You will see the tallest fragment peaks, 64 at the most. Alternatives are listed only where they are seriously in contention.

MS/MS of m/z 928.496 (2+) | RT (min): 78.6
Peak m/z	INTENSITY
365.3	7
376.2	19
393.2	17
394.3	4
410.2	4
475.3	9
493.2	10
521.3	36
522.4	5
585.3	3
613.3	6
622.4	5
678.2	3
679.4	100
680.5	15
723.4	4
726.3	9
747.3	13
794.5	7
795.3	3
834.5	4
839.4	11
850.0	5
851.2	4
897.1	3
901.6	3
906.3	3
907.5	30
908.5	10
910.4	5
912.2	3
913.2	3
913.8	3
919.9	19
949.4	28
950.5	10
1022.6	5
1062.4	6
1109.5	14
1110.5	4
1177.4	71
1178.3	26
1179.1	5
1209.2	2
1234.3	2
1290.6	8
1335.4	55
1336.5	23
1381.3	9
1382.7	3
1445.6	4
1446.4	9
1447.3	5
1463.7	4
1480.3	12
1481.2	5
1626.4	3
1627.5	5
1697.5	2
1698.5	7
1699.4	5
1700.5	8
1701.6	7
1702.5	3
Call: (+229.16)-YQPESDIDGFVK(+229.16) - 99%
Monoisotopic mass: 1854.9769 Da
Matched intensity: 74%
Bond coverage: 10 of 11
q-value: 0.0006
Neutral mass: 1854.977 Da
Peak labels:
679.4: y4
1177.4: b8
1335.4: y10
521.3: b2
907.5: y6
949.4: b6
1178.3: b8 M+1
1336.5: y10 M+1
376.2: y1
393.2: b1
680.5: y4 M+1
1109.5: y8
747.3: b4
950.5: b6 M+1
908.5: y6 M+1
493.2: a2
475.3: y2
794.5: y5
365.3: a1
1062.4: b7
1022.6: y7
522.4: b2 M+1
622.4: y3
394.3: b1 M+1
834.5: b5
1445.6: y11-H2O
1110.5: y8 M+1
795.3: y5 M+1

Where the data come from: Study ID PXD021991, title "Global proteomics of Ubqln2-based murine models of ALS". Organisms in this study: Homo sapiens and Mus musculus. Conditions of this sample: material: hippocampus; tmt channels: Ubqln2 knockout and wild type littermates mixed; method: TMT10-plex SPS-MS3, Orbitrap Fusion; fraction: 1. The proteins were cleaved with trypsin. Fragmented by CID. Fragment tolerance: 0.5 m/z.